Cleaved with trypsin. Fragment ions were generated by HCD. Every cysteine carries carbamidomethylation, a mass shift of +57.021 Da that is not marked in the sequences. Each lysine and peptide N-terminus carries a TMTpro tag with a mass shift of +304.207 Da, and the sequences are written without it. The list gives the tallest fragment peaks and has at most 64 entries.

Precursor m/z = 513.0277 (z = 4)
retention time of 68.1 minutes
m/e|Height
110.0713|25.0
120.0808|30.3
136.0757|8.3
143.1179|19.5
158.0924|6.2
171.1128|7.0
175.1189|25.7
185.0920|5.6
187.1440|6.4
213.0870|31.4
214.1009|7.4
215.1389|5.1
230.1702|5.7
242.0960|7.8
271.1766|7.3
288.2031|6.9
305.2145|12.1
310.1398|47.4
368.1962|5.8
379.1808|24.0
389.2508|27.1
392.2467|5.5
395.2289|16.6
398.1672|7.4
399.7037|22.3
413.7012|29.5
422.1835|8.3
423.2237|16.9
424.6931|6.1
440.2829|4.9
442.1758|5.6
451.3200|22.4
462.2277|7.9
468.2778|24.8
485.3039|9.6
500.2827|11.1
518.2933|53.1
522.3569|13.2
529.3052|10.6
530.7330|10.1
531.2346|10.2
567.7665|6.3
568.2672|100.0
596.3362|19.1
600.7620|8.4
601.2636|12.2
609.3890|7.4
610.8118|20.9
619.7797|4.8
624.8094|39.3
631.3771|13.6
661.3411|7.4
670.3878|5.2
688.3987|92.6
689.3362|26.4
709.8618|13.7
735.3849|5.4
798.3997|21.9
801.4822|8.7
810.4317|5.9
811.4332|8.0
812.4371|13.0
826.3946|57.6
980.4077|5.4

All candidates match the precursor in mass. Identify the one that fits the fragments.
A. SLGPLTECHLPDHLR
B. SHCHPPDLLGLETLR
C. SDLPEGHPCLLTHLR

Chosen: B (SHCHPPDLLGLETLR).

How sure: 0.99
Fragment matches: 110.07: immonium H, 143.12: LG-CO internal, 158.09: y1-NH3, 171.11: LG internal, 175.12: y1, 185.09: PD-CO internal, 187.14: TL-CO internal, 213.09: PD internal, 215.14: TL internal, 271.18: y2-NH3, 288.20: y2, 305.21: cleaved tag, 310.14: PPD internal, 379.18: b7+++, 389.25: y3, 392.25: b1, 413.70: b4++, 423.22: PPDL internal, 462.23: b5++, 500.28: y4-H2O, 518.29: y4, 529.31: b2, 568.27: b7++, 624.81: b8++, 631.38: y5, 661.34: a3, 670.39: y6-H2O, 688.40: y6, 689.34: b3, 709.86: b10++, 798.40: a4, 801.48: y7, 826.39: b4